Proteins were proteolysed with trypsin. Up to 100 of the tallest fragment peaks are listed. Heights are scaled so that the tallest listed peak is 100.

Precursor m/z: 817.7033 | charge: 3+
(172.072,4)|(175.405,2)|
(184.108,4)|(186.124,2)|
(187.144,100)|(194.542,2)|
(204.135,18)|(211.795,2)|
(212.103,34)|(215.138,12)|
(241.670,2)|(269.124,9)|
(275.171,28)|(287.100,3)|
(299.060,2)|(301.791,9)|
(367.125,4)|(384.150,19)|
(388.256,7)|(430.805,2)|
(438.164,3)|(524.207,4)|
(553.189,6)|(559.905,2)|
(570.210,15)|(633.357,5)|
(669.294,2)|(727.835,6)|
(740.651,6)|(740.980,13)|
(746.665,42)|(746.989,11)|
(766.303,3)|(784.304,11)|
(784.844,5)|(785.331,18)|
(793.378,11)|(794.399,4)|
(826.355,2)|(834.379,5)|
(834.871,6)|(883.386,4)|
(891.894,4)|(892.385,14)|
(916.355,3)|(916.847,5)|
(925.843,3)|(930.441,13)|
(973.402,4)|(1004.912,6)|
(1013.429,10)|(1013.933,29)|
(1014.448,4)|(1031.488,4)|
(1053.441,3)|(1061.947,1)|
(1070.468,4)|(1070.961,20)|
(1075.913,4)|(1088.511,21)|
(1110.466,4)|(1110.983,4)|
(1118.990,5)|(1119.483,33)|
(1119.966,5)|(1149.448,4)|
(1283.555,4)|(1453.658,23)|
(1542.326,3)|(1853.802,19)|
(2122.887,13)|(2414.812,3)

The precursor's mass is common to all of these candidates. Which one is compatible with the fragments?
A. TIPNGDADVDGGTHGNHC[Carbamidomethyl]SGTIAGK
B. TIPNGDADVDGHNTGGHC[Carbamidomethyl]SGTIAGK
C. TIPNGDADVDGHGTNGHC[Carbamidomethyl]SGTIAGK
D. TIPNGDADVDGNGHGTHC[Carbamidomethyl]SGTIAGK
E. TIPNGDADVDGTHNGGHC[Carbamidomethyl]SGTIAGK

D
Matched fragment ions of the b and y series: 15 for A, 15 for B, 15 for C, 17 for D and 15 for E.

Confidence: almost certain
Fragment annotation:
204.135 y2
275.171 y3
388.256 y4
633.357 y7
793.378 y8
930.441 y9
1031.488 y10
1088.511 y11
1453.658 y15
784.844 y16++
834.379 y17++
891.894 y18++
1853.802 y19
1013.429 y21++
1070.468 y22++
1118.990 y23++
215.138 b2
186.124 y2-H2O
1014.448 y10-NH3
883.386 y18-NH3++
1004.912 y21-NH3++
2122.887 y22-NH3
1061.947 y22-NH3++
1110.466 y23-NH3++
973.402 b20-NH3++
187.144 a2
172.072 int NG
184.108 int PN-CO
212.103 int PN
269.124 int PNG
287.100 int NGD
384.150 int PNGD
570.210 int PNGDAD